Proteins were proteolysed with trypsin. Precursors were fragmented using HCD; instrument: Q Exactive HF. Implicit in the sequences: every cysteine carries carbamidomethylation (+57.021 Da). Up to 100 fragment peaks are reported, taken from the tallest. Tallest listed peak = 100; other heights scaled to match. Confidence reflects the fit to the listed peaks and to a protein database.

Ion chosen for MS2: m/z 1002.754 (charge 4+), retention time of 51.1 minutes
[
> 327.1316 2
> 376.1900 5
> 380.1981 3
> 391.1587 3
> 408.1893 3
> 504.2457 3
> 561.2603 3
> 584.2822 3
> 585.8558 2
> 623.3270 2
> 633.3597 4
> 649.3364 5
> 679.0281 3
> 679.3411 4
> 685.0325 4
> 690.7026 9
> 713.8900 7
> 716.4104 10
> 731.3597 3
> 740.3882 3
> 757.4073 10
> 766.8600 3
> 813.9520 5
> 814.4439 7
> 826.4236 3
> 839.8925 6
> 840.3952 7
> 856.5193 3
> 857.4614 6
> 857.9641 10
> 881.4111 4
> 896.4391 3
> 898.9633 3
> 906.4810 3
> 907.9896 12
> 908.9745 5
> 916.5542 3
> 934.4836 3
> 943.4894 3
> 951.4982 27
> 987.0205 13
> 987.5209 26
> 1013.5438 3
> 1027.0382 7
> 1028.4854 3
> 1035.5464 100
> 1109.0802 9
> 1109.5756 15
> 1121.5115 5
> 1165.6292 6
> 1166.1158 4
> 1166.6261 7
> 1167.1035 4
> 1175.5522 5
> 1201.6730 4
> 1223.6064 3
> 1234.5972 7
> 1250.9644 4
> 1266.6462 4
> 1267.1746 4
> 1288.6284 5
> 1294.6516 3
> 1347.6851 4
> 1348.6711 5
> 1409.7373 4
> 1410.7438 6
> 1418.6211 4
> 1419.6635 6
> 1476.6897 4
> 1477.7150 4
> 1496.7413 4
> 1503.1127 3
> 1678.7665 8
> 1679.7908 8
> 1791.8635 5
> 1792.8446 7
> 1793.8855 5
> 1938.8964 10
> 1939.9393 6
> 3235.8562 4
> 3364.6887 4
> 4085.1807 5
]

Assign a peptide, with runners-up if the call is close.
LFDQFFGEHLLESDLFPASTSLSPFYFRPPSFLR - 0.99

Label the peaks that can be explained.
y18++ = 1035.5464 | y16++ = 951.4982 | y17++ isotope = 987.5209 | y19++ isotope = 1109.5756 | y17++ = 987.0205 | y15++ = 907.9896 | b16 = 1938.8964 | y14++ isotope = 857.9641 | y12++ = 757.4073 | y6 = 716.4104 | y19++ = 1109.0802 | y18+++ = 690.7026 | b14 = 1678.7665 | b10 = 1234.5972 | y11++ = 713.8900 | b14++ isotope = 840.3952 | y18-NH3++ = 1027.0382 | y14++ = 857.4614 | y20++ = 1165.6292 | y11-NH3 isotope = 1410.7438 | b14++ = 839.8925 | b15 = 1791.8635 | b9 = 1121.5115 | b3 = 376.1900 | y13++ = 813.9520 | b11 = 1347.6851 | y11-NH3 = 1409.7373 | y22++ = 1266.6462 | b12 = 1476.6897 | y12-NH3 = 1496.7413 | b15++ = 896.4391 | y15-H2O++ = 898.9633 | b4 = 504.2457 | b9++ = 561.2603

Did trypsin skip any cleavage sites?
None.

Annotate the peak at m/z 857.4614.
You are looking at y14++ at m/z 857.4614, which corresponds to the last 14 residues (SLSPFYFRPPSFLR), charge 2+.